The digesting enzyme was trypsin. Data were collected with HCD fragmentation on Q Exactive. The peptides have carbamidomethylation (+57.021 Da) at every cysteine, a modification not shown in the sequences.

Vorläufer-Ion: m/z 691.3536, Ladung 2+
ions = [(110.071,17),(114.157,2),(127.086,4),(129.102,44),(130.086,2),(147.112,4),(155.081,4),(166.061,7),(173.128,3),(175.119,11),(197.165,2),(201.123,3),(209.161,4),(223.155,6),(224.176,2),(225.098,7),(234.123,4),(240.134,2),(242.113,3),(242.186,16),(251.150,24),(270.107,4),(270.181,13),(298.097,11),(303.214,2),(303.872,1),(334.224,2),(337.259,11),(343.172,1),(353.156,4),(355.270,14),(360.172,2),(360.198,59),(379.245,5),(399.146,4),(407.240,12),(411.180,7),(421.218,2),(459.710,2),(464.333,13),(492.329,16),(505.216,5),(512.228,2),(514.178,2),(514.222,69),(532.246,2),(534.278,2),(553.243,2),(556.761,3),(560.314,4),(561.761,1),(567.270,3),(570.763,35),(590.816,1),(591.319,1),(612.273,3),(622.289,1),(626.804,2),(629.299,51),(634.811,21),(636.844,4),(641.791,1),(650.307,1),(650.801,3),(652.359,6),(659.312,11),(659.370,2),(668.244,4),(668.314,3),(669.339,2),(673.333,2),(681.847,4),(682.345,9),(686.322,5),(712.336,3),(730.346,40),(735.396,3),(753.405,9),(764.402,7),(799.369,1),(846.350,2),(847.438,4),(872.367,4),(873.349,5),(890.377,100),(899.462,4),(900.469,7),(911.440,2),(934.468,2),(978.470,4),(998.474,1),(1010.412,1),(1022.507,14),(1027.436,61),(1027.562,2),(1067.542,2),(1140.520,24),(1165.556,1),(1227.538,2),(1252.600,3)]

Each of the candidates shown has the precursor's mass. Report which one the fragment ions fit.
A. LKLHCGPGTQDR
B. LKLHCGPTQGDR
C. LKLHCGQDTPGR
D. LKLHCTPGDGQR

Final answer: D, LKLHCTPGDGQR.

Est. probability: 99%
Ions assigned:
175.119  y1 +R
360.198  y3 +GQ
532.246  y5 +GD
629.299  y6 +P
730.346  y7 +T
890.377  y8 +C
1027.436  y9 +H
514.222  y9²⁺
1140.520  y10 +L
570.763  y10²⁺
634.811  y11²⁺ +K
242.186  b2 +LK
355.270  b3 +L
492.329  b4 +H
652.359  b5 +C
753.405  b6 +T
1022.507  b9 +PGD
343.172  y3-NH3
612.273  y6-NH3
712.336  y7-H2O
872.367  y8-H2O
873.349  y8-NH3
1010.412  y9-NH3
505.216  y9-H2O²⁺
561.761  y10-H2O²⁺
224.176  b2-H2O
337.259  b3-H2O
735.396  b6-H2O
464.333  a4
682.345  prec-H2O²⁺
127.086  PG-CO internal
155.081  PG internal
223.155  LH-CO internal
251.150  LH internal
270.107  PGD internal
298.097  HC internal
379.245  KLH internal
399.146  HCT internal
411.180  LHC internal
512.228  LHCT internal
110.071  imm(H)